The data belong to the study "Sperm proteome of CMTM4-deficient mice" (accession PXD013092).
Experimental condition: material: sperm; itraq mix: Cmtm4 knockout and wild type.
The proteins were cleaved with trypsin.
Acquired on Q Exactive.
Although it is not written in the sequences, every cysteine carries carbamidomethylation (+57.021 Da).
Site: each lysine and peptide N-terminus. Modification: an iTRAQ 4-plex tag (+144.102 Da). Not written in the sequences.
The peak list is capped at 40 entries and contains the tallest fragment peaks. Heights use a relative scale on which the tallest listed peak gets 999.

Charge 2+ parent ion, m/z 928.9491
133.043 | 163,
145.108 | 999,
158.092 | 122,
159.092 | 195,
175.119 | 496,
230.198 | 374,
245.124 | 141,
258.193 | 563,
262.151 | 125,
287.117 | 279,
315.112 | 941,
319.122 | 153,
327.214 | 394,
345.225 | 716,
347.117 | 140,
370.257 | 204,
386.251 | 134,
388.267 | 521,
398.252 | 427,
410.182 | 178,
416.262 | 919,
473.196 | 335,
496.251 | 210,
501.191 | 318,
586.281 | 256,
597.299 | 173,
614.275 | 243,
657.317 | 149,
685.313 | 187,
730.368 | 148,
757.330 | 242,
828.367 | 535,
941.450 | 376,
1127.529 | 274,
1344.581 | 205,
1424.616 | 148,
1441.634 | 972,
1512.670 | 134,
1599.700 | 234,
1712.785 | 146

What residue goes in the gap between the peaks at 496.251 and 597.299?
Delta = 101.048; match: threonine (T) (residue mass 101.048).

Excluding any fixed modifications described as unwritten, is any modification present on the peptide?
The answer is no.

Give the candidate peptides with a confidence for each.
LSAPGCWLACTSFSR, confident, 99%

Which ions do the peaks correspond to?
133.043 (imm. C(cam)); 145.108 (tag ion); 158.092 (y1-NH3); 159.092 (imm. W); 175.119 (y1); 230.198 (a1); 245.124 (y2-NH3); 258.193 (b1); 262.151 (y2); 315.112 (int. PGC); 319.122 (int. CW-CO); 327.214 (b2-H2O); 345.225 (b2); 347.117 (int. CW); 388.267 (a3); 398.252 (b3-H2O); 416.262 (b3); 496.251 (y4); 501.191 (int. PGCW); 597.299 (y5); 614.275 (int. PGCWL); 685.313 (int. PGCWLA); 730.368 (b6); 757.330 (y6); 828.367 (y7); 941.450 (y8); 1127.529 (y9); 1344.581 (y11); 1424.616 (y12-NH3); 1441.634 (y12); 1512.670 (y13); 1599.700 (y14)

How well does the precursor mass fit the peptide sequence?
The calculated value is m/z 928.9488, and the resulting error is +0.3 ppm.